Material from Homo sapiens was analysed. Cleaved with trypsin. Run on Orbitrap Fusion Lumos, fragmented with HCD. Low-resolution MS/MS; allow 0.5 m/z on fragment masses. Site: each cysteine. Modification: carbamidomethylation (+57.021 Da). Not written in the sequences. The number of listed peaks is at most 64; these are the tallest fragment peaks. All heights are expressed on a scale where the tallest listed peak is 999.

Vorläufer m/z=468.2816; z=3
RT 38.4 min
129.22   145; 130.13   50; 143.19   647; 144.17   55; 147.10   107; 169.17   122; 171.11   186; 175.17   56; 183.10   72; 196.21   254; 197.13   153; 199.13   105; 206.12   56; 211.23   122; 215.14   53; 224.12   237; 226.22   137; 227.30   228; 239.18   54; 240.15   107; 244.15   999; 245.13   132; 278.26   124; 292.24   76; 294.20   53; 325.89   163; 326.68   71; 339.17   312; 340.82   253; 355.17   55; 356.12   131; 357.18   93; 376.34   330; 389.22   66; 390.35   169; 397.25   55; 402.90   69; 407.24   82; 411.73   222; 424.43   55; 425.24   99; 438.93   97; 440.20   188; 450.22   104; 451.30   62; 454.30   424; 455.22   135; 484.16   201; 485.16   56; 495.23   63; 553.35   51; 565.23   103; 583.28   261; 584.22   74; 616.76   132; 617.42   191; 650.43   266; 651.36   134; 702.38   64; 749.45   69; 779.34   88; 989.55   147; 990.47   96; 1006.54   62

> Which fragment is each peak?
{"147.10": "y1 +K", "244.15": "y2 +P", "454.30": "y4 +PI", "553.35": "y5 +V", "650.43": "y6 +P", "325.89": "y6++", "749.45": "y7 +V", "1006.54": "y9 +EK", "616.76": "y11++ +PE", "411.73": "y11+++", "171.11": "b2 +AV", "397.25": "b4 +PE", "226.22": "y2-H2O", "339.17": "y3-H2O", "143.19": "a2", "240.15": "a3", "455.22": "y4 isotope", "651.36": "y6 isotope"}

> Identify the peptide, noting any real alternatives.
AVPEEKVPVPIPK
Reliability: almost certain, 99%
Lower-ranked matches: n/a

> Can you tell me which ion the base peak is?
m/z 244.15: y2, the last 2 residues (PK), charge 1+.

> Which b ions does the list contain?
b2 and b4.

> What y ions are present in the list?
y1, y2, y4, y5, y6, y7, y9 and y11.

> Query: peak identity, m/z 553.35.
That's y5 at m/z 553.35, in other words the last 5 residues (VPIPK), charge 1+.